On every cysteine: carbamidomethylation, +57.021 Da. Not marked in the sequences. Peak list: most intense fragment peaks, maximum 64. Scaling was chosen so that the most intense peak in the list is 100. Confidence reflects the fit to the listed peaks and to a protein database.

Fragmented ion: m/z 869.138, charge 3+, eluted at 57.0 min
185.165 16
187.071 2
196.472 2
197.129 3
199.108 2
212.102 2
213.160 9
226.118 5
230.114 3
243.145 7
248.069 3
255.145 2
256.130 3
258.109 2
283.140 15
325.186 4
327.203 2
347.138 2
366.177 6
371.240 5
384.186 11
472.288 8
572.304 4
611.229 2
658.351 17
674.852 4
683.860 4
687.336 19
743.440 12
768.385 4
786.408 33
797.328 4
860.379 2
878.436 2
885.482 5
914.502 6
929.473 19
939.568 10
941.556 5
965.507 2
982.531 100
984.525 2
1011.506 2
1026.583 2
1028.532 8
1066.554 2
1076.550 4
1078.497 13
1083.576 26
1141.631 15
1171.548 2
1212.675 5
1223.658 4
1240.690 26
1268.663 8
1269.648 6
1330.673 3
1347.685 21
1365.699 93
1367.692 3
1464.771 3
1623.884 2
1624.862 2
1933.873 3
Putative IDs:
1. LVNKPPYTLDVPGQTPVQGETPVR (confident, 99%)
Calculated monoisotopic mass: 2604.3912 Da; Share of listed intensity explained: 77%; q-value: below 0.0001; Residues the ladder does not order: L1-V2, K4-L9, G13-Q14, G19-E20, P22-R24
Identified fragments: y(3)+ (371.240), y(4)+ (472.288), y(6)+ (658.351), y(7)+ (786.408), y(8)+ (885.482), y(9)+ (982.531), y(10)+ (1083.576), y(12)+ (1268.663), y(13)+ (1365.699), y(14)+ (1464.771), b(2)+ (213.160), b(3)+ (327.203), b(9)+ (1026.583), b(10)+ (1141.631), b(11)+ (1240.690), b(15)+ (1623.884), y(7)-H2O+ (768.385), y(9)-NH3+ (965.507), y(10)-NH3+ (1066.554), y(13)-H2O+ (1347.685), y(13)-NH3++ (674.852), b(11)-NH3+ (1223.658), a(2)+ (185.165), GE internal (187.071), VP internal (197.129), TP internal (199.108), QT-H2O internal (212.102), QT internal (230.114), NK internal (243.145), PGQ internal (283.140), PVQ internal (325.186), PGQT internal (384.186), PPYTL internal (572.304), PPYTLD internal (687.336)

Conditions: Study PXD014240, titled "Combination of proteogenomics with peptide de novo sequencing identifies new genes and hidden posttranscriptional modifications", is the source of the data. Derived from Sordaria macrospora. Experimental condition: strain: R19027 (wild type); genotype: wild type; genome: PRJNA391581; material: mycelium; time: 7 days; medium: BMM liquid medium; method: trypsin digestion, pH 8. Proteolysis was carried out with trypsin.